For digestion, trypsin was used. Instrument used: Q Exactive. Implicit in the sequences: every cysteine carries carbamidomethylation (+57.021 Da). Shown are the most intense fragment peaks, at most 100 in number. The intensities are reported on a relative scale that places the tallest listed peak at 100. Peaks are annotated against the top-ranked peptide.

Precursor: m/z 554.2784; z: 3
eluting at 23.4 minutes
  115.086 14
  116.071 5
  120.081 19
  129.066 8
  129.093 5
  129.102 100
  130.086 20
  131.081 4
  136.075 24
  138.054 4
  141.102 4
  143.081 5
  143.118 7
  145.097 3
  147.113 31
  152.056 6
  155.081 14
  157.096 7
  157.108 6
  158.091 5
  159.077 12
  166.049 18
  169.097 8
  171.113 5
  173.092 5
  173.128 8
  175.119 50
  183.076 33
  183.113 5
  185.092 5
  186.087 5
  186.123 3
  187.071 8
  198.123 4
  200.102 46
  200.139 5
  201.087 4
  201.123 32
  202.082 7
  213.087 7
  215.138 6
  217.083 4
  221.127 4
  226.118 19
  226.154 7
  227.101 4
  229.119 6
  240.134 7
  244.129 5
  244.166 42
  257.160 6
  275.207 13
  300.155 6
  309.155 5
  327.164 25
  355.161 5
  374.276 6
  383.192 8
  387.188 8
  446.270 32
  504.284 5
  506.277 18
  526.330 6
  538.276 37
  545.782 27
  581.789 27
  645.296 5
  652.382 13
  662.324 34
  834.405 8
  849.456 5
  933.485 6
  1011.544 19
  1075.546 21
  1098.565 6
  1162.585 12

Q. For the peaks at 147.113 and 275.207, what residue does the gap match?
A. Gap 128.094: lysine (K), residue mass 128.095.

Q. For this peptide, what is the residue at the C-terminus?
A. Lysine, written K.

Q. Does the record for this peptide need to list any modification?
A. Yes, report oxidation on M10.

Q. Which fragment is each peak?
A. 147.113 -> y_1 +K | 275.207 -> y_2 +K | 374.276 -> y_3 +V | 849.456 -> y_7 | 1075.546 -> y_9 +PE | 538.276 -> y_9(2+) | 1162.585 -> y_10 +S | 581.789 -> y_10(2+) | 200.102 -> b_2 +AQ | 129.102 -> y_1-H2O | 130.086 -> y_1-NH3 | 1011.544 -> y_9-CH4SO | 506.277 -> y_9-CH4SO(2+) | 183.076 -> b_2-NH3 | 300.155 -> int(ADI) | 355.161 -> int(PEQ) | 387.188 -> int(ADIS)

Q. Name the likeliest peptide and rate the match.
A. AQADISPEQM[Oxidation]AEVKK
Confidence: 99%

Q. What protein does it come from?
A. Calmodulin (PANT1444_LOCUS21147, A0A7S0I5E3), residues 911 to 925.

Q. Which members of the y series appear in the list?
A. y1, y2, y3, y7, y9 and y10.

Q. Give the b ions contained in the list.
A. b2.